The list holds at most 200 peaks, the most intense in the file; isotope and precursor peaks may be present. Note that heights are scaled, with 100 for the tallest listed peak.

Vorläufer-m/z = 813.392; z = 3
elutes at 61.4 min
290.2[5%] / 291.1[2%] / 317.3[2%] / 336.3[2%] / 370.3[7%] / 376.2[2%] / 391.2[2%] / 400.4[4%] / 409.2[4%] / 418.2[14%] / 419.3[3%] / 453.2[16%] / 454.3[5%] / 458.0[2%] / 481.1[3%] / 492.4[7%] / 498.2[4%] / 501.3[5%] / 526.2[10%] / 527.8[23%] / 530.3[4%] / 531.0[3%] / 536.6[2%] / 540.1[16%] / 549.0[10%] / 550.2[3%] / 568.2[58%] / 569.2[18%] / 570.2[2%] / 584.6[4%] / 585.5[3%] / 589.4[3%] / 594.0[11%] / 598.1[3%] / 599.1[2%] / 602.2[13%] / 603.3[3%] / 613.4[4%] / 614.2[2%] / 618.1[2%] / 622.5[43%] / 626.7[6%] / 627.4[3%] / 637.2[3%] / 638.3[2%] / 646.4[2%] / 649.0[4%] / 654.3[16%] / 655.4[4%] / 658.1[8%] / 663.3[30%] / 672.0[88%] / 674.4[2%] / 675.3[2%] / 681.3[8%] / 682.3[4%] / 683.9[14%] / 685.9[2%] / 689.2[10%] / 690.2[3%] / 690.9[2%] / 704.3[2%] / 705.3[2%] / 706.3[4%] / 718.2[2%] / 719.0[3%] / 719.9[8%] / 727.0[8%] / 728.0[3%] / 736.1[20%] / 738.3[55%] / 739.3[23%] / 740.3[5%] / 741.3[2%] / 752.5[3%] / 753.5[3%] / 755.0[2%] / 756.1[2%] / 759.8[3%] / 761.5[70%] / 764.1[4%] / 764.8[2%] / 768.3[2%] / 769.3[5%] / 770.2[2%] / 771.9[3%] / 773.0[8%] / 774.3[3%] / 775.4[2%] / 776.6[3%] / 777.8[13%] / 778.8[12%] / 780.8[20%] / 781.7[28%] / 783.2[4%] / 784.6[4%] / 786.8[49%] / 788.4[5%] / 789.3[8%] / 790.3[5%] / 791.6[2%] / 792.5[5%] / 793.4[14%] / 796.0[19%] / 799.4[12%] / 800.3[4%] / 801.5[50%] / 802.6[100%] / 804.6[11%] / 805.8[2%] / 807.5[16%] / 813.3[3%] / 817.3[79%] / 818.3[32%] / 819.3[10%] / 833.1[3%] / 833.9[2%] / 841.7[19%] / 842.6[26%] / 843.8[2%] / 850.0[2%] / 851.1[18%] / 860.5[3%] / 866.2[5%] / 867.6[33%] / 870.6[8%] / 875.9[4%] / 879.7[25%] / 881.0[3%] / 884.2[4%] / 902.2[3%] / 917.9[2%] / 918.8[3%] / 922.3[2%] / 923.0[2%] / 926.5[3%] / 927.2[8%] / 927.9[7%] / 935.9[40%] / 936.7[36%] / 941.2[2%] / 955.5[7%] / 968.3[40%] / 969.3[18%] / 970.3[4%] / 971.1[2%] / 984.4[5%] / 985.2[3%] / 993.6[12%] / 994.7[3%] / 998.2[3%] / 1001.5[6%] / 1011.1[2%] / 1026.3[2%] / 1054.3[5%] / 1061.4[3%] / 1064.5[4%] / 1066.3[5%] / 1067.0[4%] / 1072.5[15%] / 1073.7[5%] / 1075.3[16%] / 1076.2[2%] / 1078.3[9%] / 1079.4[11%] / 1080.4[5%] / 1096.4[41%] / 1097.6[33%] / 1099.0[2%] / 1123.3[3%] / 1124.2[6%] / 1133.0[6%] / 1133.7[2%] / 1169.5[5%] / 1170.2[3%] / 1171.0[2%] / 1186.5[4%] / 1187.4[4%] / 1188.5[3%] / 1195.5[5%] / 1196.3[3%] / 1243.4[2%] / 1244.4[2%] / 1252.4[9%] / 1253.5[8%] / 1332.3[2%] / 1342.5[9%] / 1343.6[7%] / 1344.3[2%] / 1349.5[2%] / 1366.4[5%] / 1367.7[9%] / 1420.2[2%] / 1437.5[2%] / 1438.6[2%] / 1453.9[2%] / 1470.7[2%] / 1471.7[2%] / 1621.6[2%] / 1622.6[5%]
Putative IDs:
- [TMT6plex]-STPSSQPSANGVQTEGLDYDR (confidence 0.99)
Calculated mass: 2437.1560 Da
Matched intensity: 49%
Measured neutral mass: 2437.154 Da
Residues whose order the peaks leave open: S1-T2, P3-S4, S5-Q6, P7-S8, D20-R21
Peak labels:
- 290.2: y2
- 418.2: b2
- 419.3: b2 13C
- 453.2: y3
- 454.3: y3 13C
- 549.0: y9^2
- 568.2: y4
- 569.2: y4 13C
- 594.0: b10^2
- 602.2: b4
- 603.3: b4 13C
- 622.5: b11^2
- 626.7: y11^2
- 663.3: y5-18 or b12-18^2
- 672.0: b12^2
- 681.3: y5
- 682.3: y5 13C
- 683.9: y12^2
- 736.1: b13^2
- 738.3: y6
- 739.3: y6 13C
- 786.8: b14^2
- 799.4: b6-18
- 800.3: b6-18 13C
- 807.5: precursor-18^3
- 817.3: b6
- 818.3: b6 13C
- 851.1: b15^2
- 879.7: b16^2
- 918.8: y17^2
- 935.9: b17^2
- 968.3: y8
- 969.3: y8 13C
- 993.6: b18^2
- 1001.5: b8
- 1072.5: b9
- 1075.3: b19^2
- 1079.4: y9-17
- 1080.4: y9-17 13C
- 1096.4: y9
- 1097.6: y9 13C
- 1186.5: b10
- 1195.5: y10
- 1196.3: y10 13C
- 1252.4: y11
- 1253.5: y11 13C
- 1342.5: b12
- 1343.6: b12 13C

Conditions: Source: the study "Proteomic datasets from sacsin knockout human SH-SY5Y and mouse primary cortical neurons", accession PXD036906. The biological material was derived from Mus musculus. Lysates acetone precipitated, reduced, alkylated, trypsin digested, TMT labelled and mixed, high pH reversed-phase fractionated into 24 concatenated fractions; nanoLC C18 on Orbitrap Fusion Lumos in SPS-MS3 mode. Protein cleavage by trypsin. Acquired with CID fragmentation. Expect fragment mass errors of up to 0.5 m/z.